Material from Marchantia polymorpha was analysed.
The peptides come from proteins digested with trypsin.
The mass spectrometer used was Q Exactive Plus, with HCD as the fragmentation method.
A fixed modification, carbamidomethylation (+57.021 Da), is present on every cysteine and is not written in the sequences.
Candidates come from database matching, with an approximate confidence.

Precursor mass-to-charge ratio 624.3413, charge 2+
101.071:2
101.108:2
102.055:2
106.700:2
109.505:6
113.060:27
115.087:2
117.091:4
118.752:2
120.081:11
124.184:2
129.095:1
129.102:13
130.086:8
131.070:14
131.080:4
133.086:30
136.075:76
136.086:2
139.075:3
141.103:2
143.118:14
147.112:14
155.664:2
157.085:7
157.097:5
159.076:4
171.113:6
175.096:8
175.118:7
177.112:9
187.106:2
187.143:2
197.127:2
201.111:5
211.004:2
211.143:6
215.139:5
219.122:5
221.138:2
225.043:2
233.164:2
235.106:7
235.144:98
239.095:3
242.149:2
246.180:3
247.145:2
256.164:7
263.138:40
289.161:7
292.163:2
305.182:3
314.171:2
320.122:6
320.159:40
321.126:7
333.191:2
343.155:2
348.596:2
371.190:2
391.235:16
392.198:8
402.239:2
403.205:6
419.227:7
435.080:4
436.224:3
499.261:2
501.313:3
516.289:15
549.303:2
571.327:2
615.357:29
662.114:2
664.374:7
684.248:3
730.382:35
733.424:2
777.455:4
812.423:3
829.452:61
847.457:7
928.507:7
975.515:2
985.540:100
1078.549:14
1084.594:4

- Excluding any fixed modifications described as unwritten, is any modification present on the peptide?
  No.

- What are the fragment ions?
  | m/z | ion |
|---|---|
| 175.118 | y1 |
| 289.161 | y2 |
| 403.205 | y3 |
| 516.289 | y4 |
| 615.357 | y5 |
| 730.382 | y6 |
| 829.452 | y7 |
| 928.507 | y8 |
| 985.540 | y9 |
| 1084.594 | y10 |
| 263.138 | b2 |
| 320.159 | b3 |
| 419.227 | b4 |
| 499.261 | y4-NH3 |
| 812.423 | y7-NH3 |
| 235.144 | a2 |
| 292.163 | a3 |
| 391.235 | a4 |
| 129.102 | int VG-CO |
| 157.097 | int VG |
| 256.164 | int VGV |
| 314.171 | int VVD |
| 371.190 | int GVVD |
| 136.075 | immonium Y |

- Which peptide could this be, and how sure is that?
  YVGVVDVLNNR
ID confidence: firm, 99%
Alternative assignments: nothing close

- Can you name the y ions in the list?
  y1, y2, y3, y4, y5, y6, y7, y8, y9 and y10.

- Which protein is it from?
  Homoserine dehydrogenase (Mp_6g10010, A0AAF6BQF7), residues 291 to 301 (shared; other genes: 1).

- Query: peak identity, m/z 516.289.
  What appears at m/z 516.289 is y4, namely the last 4 residues (LNNR), charge 1+.

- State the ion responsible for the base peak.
  Identity of m/z 985.540: y9 - the last 9 residues (GVVDVLNNR), charge 1+.